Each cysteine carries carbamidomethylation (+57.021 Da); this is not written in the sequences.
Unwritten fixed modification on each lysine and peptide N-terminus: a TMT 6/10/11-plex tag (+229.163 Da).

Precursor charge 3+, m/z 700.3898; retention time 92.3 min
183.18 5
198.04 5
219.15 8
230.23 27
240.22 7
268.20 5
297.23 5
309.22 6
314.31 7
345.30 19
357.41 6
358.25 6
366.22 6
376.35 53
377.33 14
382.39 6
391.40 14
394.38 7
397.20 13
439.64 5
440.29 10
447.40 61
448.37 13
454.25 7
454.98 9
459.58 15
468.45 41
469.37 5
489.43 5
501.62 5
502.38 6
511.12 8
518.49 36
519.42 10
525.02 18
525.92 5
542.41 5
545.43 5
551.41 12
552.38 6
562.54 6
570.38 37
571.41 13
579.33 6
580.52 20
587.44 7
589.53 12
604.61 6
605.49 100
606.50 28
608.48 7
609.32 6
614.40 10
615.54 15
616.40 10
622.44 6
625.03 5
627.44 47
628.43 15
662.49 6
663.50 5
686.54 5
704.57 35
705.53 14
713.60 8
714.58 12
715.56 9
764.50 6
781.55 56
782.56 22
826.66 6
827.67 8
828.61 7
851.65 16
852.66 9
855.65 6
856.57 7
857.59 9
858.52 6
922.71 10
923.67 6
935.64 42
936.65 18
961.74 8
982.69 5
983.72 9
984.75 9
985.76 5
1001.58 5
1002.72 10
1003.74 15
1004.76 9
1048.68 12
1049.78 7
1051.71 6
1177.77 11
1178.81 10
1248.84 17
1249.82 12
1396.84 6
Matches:
#1 DPQGPGPGLEAFVSAAK [0.99]
Monoisotopic mass: 2098.1464 Da | Cleavages seen: 13 of 16 | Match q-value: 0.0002 | Residues whose order the peaks leave open: P2-Q3, P5-G6, P7-G8
Fragment annotation: {"345.30": "b1", "376.35": "y1", "377.33": "y1 iso1", "391.40": "b6^2+", "447.40": "y2", "448.37": "y2 iso1", "459.58": "b8-H2O^2+", "468.45": "b8^2+", "518.49": "y3", "519.42": "y3 iso1", "525.02": "b9^2+", "542.41": "a3", "570.38": "b3", "571.41": "b3 iso1", "580.52": "b10-H2O^2+", "587.44": "y4-H2O", "589.53": "b10^2+", "605.49": "y4", "606.50": "y4 iso1", "625.03": "b11^2+", "627.44": "b4", "628.43": "b4 iso1", "686.54": "y5-H2O", "704.57": "y5", "705.53": "y5 iso1", "764.50": "b6-NH3", "781.55": "b6", "782.56": "b6 iso1", "851.65": "y6", "852.66": "y6 iso1", "922.71": "y7", "923.67": "y7 iso1", "935.64": "b8", "936.65": "b8 iso1", "1048.68": "b9", "1049.78": "b9 iso1", "1051.71": "y8", "1177.77": "b10", "1178.81": "b10 iso1", "1248.84": "b11", "1249.82": "b11 iso1"}

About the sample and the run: The sample was taken from Homo sapiens. Proteolysis: trypsin. The measurements used Orbitrap Fusion as the mass spectrometer and HCD for fragmentation. Fragments were measured at unit resolution, so match them within 0.5 m/z.